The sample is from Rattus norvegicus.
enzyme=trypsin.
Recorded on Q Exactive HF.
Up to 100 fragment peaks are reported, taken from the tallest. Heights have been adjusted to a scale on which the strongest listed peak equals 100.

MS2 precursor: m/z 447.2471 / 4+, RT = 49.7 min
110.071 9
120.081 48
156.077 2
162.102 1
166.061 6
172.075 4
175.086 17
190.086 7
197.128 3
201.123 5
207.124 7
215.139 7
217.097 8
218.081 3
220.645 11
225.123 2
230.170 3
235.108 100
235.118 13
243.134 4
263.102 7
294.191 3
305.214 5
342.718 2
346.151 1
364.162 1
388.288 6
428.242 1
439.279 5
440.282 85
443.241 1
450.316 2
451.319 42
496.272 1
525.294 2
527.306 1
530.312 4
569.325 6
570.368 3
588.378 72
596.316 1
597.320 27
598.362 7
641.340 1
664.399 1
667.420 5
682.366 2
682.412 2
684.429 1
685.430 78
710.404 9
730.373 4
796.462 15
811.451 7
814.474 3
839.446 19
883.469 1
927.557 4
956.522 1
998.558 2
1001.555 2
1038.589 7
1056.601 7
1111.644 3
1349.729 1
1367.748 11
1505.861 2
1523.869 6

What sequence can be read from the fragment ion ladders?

Precursor m/z = 447.2471, charge = 4+, neutral mass = 1784.959 Da.

The y ions, taken from the C-terminus, build up from water plus a proton (19.018):
y1 451.319: +432.301 = K(+304.21)
y2 588.378: +137.059 = H
y3 685.430: +97.052 = P
y4 814.474: +129.044 = E
y5 927.557: +113.083 = L/I
y6 1056.601: +129.044 = E
Taking the last y ion from MH+ leaves 729.37 = a gap (residues unknown)

Sequence with mass gaps: <gap 729.37>ELEPHK(tmtpro). Leu and Ile weigh the same, so both are written L.

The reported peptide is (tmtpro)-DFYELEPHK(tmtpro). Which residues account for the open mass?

729.37 = (tmtpro)-DFY (calculated 729.366)
Whole peptide: calculated 1784.959 Da, measured 1784.959.

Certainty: almost certain
Labelled peaks:
* 110.07 = H immonium
* 120.08 = F immonium
* 305.21 = tag ion
* 346.15 = EPH-H2O internal
* 364.16 = EPH internal
* 451.32 = y1
* 570.37 = y2-H2O
* 588.38 = y2
* 667.42 = y3-H2O
* 685.43 = y3
* 730.37 = b3
* 796.46 = y4-H2O
* 814.47 = y4
* 927.56 = y5
* 1038.59 = y6-H2O
* 1056.60 = y6